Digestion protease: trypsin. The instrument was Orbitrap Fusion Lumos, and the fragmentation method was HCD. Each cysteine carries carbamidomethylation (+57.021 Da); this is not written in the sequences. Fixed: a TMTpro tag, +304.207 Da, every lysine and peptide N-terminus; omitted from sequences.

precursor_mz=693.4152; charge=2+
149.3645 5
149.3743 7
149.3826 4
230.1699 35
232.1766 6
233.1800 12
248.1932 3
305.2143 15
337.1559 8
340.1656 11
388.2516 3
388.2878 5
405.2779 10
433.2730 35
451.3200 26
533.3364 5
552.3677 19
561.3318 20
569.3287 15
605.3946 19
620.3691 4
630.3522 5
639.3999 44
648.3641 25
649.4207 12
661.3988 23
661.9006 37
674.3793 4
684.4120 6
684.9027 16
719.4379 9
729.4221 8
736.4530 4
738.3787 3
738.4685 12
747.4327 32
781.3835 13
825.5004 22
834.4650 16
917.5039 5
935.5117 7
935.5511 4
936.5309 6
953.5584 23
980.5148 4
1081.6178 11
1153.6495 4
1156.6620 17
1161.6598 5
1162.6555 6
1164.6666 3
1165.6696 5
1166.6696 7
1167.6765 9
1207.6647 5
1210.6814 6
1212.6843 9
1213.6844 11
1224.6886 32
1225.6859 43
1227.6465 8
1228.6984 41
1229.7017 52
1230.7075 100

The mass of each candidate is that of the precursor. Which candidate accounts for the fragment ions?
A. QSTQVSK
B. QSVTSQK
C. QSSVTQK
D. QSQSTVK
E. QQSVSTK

The peptide is QQSVSTK (E).

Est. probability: 99%
Identified fragments:
mz,ion
305.2143,whole tag
405.2779,a1
433.2730,b1
451.3200,y1
533.3364,a2
552.3677,y2
561.3318,b2
620.3691,a3
630.3522,b3-H2O
639.3999,y3
648.3641,b3
684.4120,p-H2O(2+)
684.9027,p-NH3(2+)
719.4379,a4
729.4221,b4-H2O
738.4685,y4
747.4327,b4
825.5004,y5
834.4650,b5
917.5039,b6-H2O
935.5117,b6
935.5511,y6-H2O
936.5309,y6-NH3
953.5584,y6